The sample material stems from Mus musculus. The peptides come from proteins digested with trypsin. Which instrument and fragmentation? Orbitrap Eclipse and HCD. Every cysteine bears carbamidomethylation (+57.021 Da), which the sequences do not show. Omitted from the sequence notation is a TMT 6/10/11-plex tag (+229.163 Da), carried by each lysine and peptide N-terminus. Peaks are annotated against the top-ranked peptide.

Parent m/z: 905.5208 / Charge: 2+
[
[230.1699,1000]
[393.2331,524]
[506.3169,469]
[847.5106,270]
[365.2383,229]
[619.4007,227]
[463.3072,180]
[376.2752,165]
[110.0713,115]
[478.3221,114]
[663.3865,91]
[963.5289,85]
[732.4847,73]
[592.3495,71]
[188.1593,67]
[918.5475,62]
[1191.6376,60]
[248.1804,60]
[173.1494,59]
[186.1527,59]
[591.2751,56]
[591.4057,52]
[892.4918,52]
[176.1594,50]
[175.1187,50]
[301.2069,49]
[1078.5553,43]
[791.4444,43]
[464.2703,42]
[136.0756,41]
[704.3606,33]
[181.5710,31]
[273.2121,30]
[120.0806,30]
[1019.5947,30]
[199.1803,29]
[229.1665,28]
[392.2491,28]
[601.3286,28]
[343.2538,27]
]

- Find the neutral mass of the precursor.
  The neutral mass is 1809.027 Da, from (m/z − 1.00728) × 2.

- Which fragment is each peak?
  [(376.2752, "y1+ +K"), (463.3072, "y2+ +S"), (592.3495, "y3+ +E"), (663.3865, "y4+ +A"), (791.4444, "y5+ +Q"), (892.4918, "y6+ +T"), (963.5289, "y7+ +A"), (1078.5553, "y8+ +N(deam)"), (1191.6376, "y9+ +L"), (393.2331, "b1+ +Y"), (506.3169, "b2+ +L"), (619.4007, "b3+ +I"), (732.4847, "b4+ +L"), (847.5106, "b5+ +N(deam)"), (918.5475, "b6+ +A"), (1019.5947, "b7+ +T"), (365.2383, "a1+"), (478.3221, "a2+"), (591.4057, "a3+"), (136.0756, "Y immonium"), (230.1699, "whole tag")]

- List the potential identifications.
  YLILN(deam)ATQAESK
Certainty: 99%
Other candidates: none